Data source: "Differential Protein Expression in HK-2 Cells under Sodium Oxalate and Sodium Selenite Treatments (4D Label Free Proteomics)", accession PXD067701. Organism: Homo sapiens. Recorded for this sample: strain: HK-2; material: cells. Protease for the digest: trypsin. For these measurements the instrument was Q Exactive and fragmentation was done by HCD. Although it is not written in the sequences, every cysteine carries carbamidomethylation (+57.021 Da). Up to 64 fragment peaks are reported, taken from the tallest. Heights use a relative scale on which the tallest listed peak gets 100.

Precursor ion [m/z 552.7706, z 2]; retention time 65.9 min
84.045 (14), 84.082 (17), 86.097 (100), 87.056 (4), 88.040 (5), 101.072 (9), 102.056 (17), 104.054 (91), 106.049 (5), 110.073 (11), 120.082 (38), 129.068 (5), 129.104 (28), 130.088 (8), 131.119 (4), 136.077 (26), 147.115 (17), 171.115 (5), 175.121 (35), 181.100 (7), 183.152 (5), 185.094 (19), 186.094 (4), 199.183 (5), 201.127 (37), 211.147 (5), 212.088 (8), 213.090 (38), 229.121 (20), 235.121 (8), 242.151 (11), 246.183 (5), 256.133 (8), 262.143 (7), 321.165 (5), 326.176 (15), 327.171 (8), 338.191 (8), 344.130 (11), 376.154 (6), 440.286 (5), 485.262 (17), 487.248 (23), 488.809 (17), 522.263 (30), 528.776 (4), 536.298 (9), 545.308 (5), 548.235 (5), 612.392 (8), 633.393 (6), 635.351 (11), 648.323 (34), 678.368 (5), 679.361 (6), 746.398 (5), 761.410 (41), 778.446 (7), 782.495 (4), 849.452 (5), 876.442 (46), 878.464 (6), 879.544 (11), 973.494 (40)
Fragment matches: 175.121 y1+ | 338.191 y2+ | 485.262 y3+ | 648.323 y4+ | 761.410 y5+ | 876.442 y6+ | 973.494 y7+ | 487.248 y7++ | 344.130 b3+ | 321.165 y2-NH3+ | 185.094 internal-PD-CO | 201.127 internal-DL-CO | 213.090 internal-PD | 229.121 internal-DL | 326.176 internal-PDL | 86.097 imm(L/I) | 88.040 imm(D) | 104.054 imm(M) | 120.082 imm(F) | 136.077 imm(Y)
Matches:
1) MPDLYFYR (prob. 0.99)
Modified residues: none
Calculated mass: 1103.5110 Da
Precursor error: +14.2 ppm
Cleavage: one end was not made by the enzyme
Order taken from the database: none